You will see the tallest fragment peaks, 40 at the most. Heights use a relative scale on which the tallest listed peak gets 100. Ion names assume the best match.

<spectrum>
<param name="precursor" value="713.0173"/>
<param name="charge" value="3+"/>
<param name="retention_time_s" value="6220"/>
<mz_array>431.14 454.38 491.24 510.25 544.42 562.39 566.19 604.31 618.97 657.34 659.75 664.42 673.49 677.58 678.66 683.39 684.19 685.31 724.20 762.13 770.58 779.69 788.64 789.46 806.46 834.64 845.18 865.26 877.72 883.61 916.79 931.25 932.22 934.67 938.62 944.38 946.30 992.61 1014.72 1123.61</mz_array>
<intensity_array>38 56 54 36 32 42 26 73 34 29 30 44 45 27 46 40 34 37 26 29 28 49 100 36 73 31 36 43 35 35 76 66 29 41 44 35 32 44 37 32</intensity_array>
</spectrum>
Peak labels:
491.24 → y4
604.31 → y5 +I
806.46 → y7 +SD
877.72 → y8 +A
992.61 → y9 +D
1123.61 → y10 +M
618.97 → y11²⁺ +I
724.20 → y13²⁺ +PI
845.18 → y15²⁺ +IE
931.25 → y17²⁺ +AT
1014.72 → b9
916.79 → b17²⁺
770.58 → b7-H2O
657.34 → b12-H2O²⁺
562.39 → b5 or y10²⁺
788.64 → y14²⁺ or b7
Possible sequences:
* EFATIEPIIMDASDINAMR [very strong, 99%]
PTMs: none
Elemental formula: C92H149N23O31S2
Precursor mass error: +3.2 ppm
Explained intensity: 47%
Bond coverage: 11 of 18
Taxon: Mesomycoplasma hyopneumoniae

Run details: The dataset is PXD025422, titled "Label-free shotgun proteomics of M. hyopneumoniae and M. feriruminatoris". Species listed for the study: Mesomycoplasma hyopneumoniae 232 and Mycoplasma feriruminatoris. Peptides were generated by digestion with trypsin. Instrument: LTQ Orbitrap Velos; fragmentation: CID. Fragment masses are of low resolution, good to about 0.5 m/z.